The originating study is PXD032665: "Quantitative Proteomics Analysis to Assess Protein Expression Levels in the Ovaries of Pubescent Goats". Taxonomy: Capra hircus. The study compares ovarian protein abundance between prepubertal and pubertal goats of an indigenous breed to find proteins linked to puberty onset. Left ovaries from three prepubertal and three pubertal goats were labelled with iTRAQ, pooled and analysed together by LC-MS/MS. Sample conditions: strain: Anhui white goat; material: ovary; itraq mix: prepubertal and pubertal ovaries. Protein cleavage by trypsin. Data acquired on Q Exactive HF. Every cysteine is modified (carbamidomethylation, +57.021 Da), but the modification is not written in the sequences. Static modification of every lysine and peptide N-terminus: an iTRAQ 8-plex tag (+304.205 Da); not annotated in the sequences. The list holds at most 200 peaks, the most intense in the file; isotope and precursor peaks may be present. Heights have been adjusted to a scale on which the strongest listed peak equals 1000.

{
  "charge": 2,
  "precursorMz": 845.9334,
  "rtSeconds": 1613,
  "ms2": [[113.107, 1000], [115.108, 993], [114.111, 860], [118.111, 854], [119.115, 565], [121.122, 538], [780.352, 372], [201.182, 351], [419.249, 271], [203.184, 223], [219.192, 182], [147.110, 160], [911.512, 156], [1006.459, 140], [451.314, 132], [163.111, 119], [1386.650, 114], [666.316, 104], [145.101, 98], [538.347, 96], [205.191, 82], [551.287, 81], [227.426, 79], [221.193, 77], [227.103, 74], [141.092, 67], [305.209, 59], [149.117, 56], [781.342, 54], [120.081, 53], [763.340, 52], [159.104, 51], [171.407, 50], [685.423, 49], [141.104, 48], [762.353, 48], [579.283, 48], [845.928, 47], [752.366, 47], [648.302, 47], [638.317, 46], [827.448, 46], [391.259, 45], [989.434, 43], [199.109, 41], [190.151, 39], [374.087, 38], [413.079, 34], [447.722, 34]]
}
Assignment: NCSNPEFSK [secure]
Explained intensity: 76%
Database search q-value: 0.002
Measured neutral mass: 1689.852 Da
Order not shown by the fragments: P5-E6
Peaks accounted for: y1 at 451.31, y2 at 538.35, y3 at 685.42, y5 at 911.51, b1 at 419.25, b2 at 579.28, b3 at 666.32, b4 at 780.35, b6 at 1006.46, b3-H2O at 648.30, b4-H2O at 762.35, b4-NH3 at 763.34, b6-NH3 at 989.43, a1 at 391.26, a2 at 551.29, a3 at 638.32, a4 at 752.37, p²⁺ at 845.93, internal PE at 227.10, intact tag at 305.21, reporter ion at 113.11, reporter ion at 114.11, reporter ion at 115.11, reporter ion at 118.11, reporter ion at 119.12, reporter ion at 121.12